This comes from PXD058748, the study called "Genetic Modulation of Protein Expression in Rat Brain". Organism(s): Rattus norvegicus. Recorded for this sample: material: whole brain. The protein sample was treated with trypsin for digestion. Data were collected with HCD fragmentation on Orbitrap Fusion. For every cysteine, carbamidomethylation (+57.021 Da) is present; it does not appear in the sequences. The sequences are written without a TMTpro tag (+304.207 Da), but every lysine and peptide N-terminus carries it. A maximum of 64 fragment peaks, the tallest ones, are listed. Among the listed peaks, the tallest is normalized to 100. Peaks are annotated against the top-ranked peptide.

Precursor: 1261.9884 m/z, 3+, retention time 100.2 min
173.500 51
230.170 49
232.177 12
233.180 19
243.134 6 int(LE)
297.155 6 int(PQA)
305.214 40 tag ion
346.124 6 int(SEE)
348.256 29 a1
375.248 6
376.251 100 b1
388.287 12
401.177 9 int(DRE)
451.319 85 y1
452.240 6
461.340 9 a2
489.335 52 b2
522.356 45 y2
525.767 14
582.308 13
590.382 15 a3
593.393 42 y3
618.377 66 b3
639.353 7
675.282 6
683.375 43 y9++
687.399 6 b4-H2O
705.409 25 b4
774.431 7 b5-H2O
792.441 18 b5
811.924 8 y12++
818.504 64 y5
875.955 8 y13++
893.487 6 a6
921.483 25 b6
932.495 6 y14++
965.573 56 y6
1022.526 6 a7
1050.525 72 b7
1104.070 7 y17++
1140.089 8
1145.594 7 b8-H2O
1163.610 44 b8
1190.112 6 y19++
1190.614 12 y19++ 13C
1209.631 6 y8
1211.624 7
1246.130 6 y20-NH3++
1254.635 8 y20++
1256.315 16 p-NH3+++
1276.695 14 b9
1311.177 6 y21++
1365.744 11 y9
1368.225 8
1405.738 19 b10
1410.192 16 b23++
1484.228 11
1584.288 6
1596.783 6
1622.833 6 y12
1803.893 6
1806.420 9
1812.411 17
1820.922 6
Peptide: ALESSEELLETANQTLQAADREDFPQAAK (confident, 99%)
Elemental formula: C150[13C]14H265N39[15N]4O58
Calculated monoisotopic mass: 3782.9460 Da
Error: -0.7 ppm
Intensity explained: 79%
Bonds covered: 21 of 28
From protein: Fibronectin type III and SPRY domain-containing protein 1 (Fsd1, A0A9K3Y875)
Taxon: Rattus norvegicus